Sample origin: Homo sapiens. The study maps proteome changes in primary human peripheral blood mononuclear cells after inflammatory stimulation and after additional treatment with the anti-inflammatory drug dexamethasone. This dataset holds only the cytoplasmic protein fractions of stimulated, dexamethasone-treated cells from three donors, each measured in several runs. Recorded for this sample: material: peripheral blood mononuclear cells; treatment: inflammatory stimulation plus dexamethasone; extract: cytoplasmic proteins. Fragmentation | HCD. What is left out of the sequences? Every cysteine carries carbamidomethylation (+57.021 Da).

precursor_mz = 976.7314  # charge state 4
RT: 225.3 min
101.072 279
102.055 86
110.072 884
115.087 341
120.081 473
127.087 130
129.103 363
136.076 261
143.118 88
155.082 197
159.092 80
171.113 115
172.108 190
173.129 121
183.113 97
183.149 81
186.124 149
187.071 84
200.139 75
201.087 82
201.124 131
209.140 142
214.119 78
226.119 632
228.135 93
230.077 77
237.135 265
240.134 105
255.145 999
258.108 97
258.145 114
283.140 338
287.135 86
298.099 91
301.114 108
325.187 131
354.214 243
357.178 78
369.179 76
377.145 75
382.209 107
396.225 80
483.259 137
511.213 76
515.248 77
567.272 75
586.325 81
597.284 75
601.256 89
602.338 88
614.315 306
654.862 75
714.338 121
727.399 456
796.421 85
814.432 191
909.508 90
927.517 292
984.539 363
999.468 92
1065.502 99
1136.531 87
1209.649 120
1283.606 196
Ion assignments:
- 255.145: y2
- 354.214: y3
- 1065.502: y9
- 1136.531: y10
- 1283.606: y11
- 258.145: b2
- 515.248: b4
- 614.315: b5
- 727.399: b6
- 814.432: b7
- 927.517: b8
- 984.539: b9
- 1209.649: b11
- 654.862: b12²⁺
- 237.135: y2-H2O
- 240.134: b2-H2O
- 369.179: b3-H2O
- 597.284: b5-NH3
- 796.421: b7-H2O
- 909.508: b8-H2O
- 127.087: internal GP-CO
- 143.118: internal LG-CO
- 155.082: internal GP
- 171.113: internal LG
- 173.129: internal IS-CO
- 183.113: internal IS-H2O
- 186.124: internal NV-CO
- 187.071: internal EG
- 200.139: internal QV-CO
- 201.087: internal AE
- 201.124: internal IS
- 214.119: internal NV
- 226.119: internal PQ
- 228.135: internal QV
- 230.077: internal ND
- 258.108: internal EQ
- 283.140: internal GPQ
- 298.099: internal CH
- 301.114: internal GEN
- 325.187: internal PQV
- 357.178: internal EQV
- 377.145: internal FND
- 382.209: internal GPQV
- 396.225: internal LGPQ
- 101.072: immonium Q
- 102.055: immonium E
- 110.072: immonium H
- 120.081: immonium F
Peptide candidates: {"KEEQVISLGPQVAEGENVFGVCHIFASFNDTFVHV": 0.90}
Modifications: only the fixed ones
Formula: C176H263N45O54S
Calculated monoisotopic mass: 3902.8938 Da
Bonds covered: 14 of 34
Protein: Small ribosomal subunit protein uS11 (RPS14, P62263)
Protein positions: 10-44
Species: Homo sapiens
Neutral mass: 3902.896 Da
Residues the ladder does not order: K1-E2, E3-Q4, P10-Q11, A13-I24, S27-F32, H34-V35